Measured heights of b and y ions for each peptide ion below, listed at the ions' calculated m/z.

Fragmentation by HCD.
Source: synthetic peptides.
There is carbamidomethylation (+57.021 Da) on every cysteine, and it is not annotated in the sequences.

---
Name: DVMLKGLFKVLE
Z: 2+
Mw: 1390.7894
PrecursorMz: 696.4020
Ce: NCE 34
mzs: [148.060,215.103,261.145,346.143,360.213,459.227,467.292,488.308,516.799,523.834,566.333,587.322,589.354,622.875,635.376,638.888,644.344,748.460,757.428,805.482,904.496,933.577,1032.591,1046.661,1131.659,1177.701]
intensities: [19,81,67,100,6,19,10,15,2,9,32,2,20,19,8,6,7,2,11,21,11,20,10,7,11,4]
annotation: ["y(1)","b(2)","y(2)","b(3)","y(3)","b(4)","y(8)²⁺","y(4)","b(9)²⁺","y(9)²⁺","b(10)²⁺","b(5)","y(10)²⁺","b(11)²⁺","y(5)","y(11)²⁺","b(6)","y(6)","b(7)","y(7)","b(8)","y(8)","b(9)","y(9)","b(10)","y(10)"]

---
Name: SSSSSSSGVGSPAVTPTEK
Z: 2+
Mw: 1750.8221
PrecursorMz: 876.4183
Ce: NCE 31
mzs: [147.113,175.071,262.103,276.155,349.135,377.203,436.167,474.256,575.304,667.253,674.372,745.409,766.321,823.343,842.462,910.375,929.494,986.515,1078.465,1085.584,1142.605,1177.533,1229.637,1316.669,1403.701,1490.733]
intensities: [4,11,4,8,3,8,3,100,68,4,11,3,5,1,60,3,15,77,1,12,29,2,21,16,8,2]
annotation: ["y(1)","b(2)","b(3)","y(2)","b(4)","y(3)","b(5)","y(4)","y(5)","b(8)","y(6)","y(7)","b(9)","b(10)","y(8)","b(11)","y(9)","y(10)","b(13)","y(11)","y(12)","b(14)","y(13)","y(14)","y(15)","y(16)"]

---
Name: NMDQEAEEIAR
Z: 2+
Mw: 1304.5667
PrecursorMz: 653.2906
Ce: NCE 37
mzs: [175.119,246.091,246.156,359.240,361.118,488.283,617.325,688.362,817.405,945.464,1060.491,1191.531]
intensities: [33,29,19,23,14,35,32,82,58,57,100,3]
annotation: ["y(1)","b(2)","y(2)","y(3)","b(3)","y(4)","y(5)","y(6)","y(7)","y(8)","y(9)","y(10)"]

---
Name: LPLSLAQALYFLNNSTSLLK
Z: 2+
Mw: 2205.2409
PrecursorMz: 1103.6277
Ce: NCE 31
mzs: [147.113,211.144,260.197,324.228,373.281,411.260,460.313,524.344,561.361,595.381,648.393,723.440,762.436,794.477,876.479,989.563,1070.625,1136.631,1217.693,1299.694,1412.778,1483.816,1611.874,1682.911,1795.995,1883.027,1996.111]
intensities: [21,100,23,28,12,77,26,21,16,28,26,26,23,44,49,42,9,49,5,65,44,37,23,28,5,9,7]
annotation: ["y(1)","b(2)","y(2)","b(3)","y(3)","b(4)","y(4)","b(5)","y(5)","b(6)","y(6)","b(7)","y(7)","b(8)","y(8)","y(9)","b(10)","y(10)","b(11)","y(11)","y(12)","y(13)","y(14)","y(15)","y(16)","y(17)","y(18)"]

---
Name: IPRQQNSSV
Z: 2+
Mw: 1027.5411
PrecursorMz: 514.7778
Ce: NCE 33
mzs: [118.086,205.118,211.144,292.150,312.185,367.245,369.206,406.193,412.722,456.238,458.236,495.304,623.362,737.405,818.411,824.437,911.469,915.464]
intensities: [25,50,4,6,5,8,28,1,22,5,16,7,30,44,17,36,21,100]
annotation: ["y(1)","y(2)","b(2)","y(3)","b(5)²⁺","b(3)","b(6)²⁺","y(4)","b(7)²⁺","b(8)²⁺","y(8)²⁺","b(4)","b(5)","b(6)","y(7)","b(7)","b(8)","y(8)"]

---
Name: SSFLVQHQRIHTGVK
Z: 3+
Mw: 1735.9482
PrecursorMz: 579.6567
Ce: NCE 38
mzs: [147.113,175.071,246.181,303.203,322.140,404.250,405.751,435.224,469.780,534.292,538.310,541.309,542.288,602.339,651.873,654.393,708.415,717.884,746.394,781.949,810.494,825.465,938.553,1075.612,1203.671,1302.739]
intensities: [53,38,12,28,33,50,2,8,7,3,48,19,5,45,100,8,69,4,6,31,14,6,20,27,11,3]
annotation: ["y(1)","b(2)","y(2)","y(3)","b(3)","y(4)","y(7)²⁺","b(4)","y(8)²⁺","b(5)","y(9)²⁺","y(5)","b(9)²⁺","y(10)²⁺","y(11)²⁺","y(6)","y(12)²⁺","b(12)²⁺","b(13)²⁺","y(13)²⁺","y(7)","y(14)²⁺","y(8)","y(9)","y(10)","y(11)"]

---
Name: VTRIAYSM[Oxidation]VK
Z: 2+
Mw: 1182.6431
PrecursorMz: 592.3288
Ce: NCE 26
mzs: [147.113,201.123,246.181,357.224,393.217,469.742,480.249,541.346,704.409,714.349,791.441,827.433,938.476,1037.545]
intensities: [61,25,44,22,7,26,8,10,21,16,21,18,100,70]
annotation: ["y(1)","b(2)","y(2)","b(3)","y(3)","b(8)²⁺","y(4)","b(5)","b(6)","y(6)","b(7)","y(7)","b(8)","b(9)"]

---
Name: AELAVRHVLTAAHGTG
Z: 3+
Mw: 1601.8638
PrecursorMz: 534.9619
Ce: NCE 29
mzs: [177.087,201.087,234.108,314.171,364.190,371.167,385.208,389.222,438.756,442.204,482.254,495.298,513.242,545.822,560.305,581.341,609.839,614.289,616.859,640.378,645.357,685.389,701.899,713.899,727.373,766.421,777.437,826.442,876.505,1161.674,1232.711]
intensities: [5,71,5,14,1,21,5,31,35,6,2,18,10,5,8,10,26,32,20,9,76,7,100,4,33,15,34,4,5,2,6]
annotation: ["y(2)","b(2)","y(3)","b(3)","y(8)²⁺","y(4)","b(4)","b(7)²⁺","b(8)²⁺","y(5)","y(10)²⁺","b(9)²⁺","y(6)","b(10)²⁺","y(11)²⁺","b(11)²⁺","y(12)²⁺","y(7)","b(12)²⁺","b(6)","y(13)²⁺","b(13)²⁺","y(14)²⁺","b(14)²⁺","y(8)","y(15)²⁺","b(7)","y(9)","b(8)","b(11)","b(12)"]

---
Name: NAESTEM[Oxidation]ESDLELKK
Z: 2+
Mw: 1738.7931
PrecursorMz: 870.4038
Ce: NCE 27
mzs: [147.113,186.087,275.208,315.130,388.292,402.162,517.334,630.419,632.252,669.826,713.343,745.445,777.864,779.288,813.382,832.477,908.330,961.520,1108.555,1110.389,1223.473,1237.598,1338.646,1352.516,1425.678,1465.600,1554.720]
intensities: [23,91,36,81,36,24,23,36,9,22,71,13,100,7,39,33,9,29,42,15,8,59,48,20,94,14,27]
annotation: ["y(1)","b(2)","y(2)","b(3)","y(3)","b(4)","y(4)","y(5)","b(6)","y(11)²⁺","y(12)²⁺","y(6)","y(13)²⁺","b(7)","y(14)²⁺","y(7)","b(8)","y(8)","y(9)","b(10)","b(11)","y(10)","y(11)","b(12)","y(12)","b(13)","y(13)"]

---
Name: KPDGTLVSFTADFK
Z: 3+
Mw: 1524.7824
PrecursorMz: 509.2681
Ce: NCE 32
mzs: [147.113,226.155,291.150,294.181,341.182,364.684,398.203,399.721,409.208,480.245,499.251,581.293,612.335,699.351,711.404,728.361,798.436,815.393,914.462,945.504]
intensities: [7,3,2,37,2,2,1,2,12,18,19,50,100,2,26,23,11,55,4,2]
annotation: ["y(1)","b(2)","y(5)²⁺","y(2)","b(3)","y(6)²⁺","b(4)","b(8)²⁺","y(3)","y(4)","b(5)","y(5)","b(6)","y(13)²⁺","b(7)","y(6)","b(8)","y(7)","y(8)","b(9)"]

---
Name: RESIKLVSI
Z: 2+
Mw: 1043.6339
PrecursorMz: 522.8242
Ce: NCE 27
mzs: [132.102,219.134,286.151,307.685,318.202,364.227,413.761,431.286,457.277,486.267,559.381,614.362,727.446,826.515,913.547]
intensities: [7,60,1,3,12,28,100,2,34,20,3,45,43,46,1]
annotation: ["y(1)","y(2)","b(2)","b(5)²⁺","y(3)","b(6)²⁺","b(7)²⁺","y(4)","b(8)²⁺","b(4)","y(5)","b(5)","b(6)","b(7)","b(8)"]

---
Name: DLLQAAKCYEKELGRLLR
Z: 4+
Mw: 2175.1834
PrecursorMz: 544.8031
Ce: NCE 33
mzs: [175.119,229.118,288.203,342.202,364.250,426.251,428.772,479.594,492.819,545.971,557.341,569.651,612.335,638.872,650.031,718.888,782.935,818.454,853.972,918.001]
intensities: [11,43,2,7,4,1,2,4,9,24,7,71,51,15,100,30,11,13,26,4]
annotation: ["y(1)","b(2)","y(2)","b(3)","y(6)²⁺","y(10)³⁺","y(7)²⁺","y(11)³⁺","y(8)²⁺","y(13)³⁺","y(9)²⁺","y(14)³⁺","b(6)","y(10)²⁺","y(16)³⁺","y(11)²⁺","y(12)²⁺","y(13)²⁺","y(14)²⁺","y(15)²⁺"]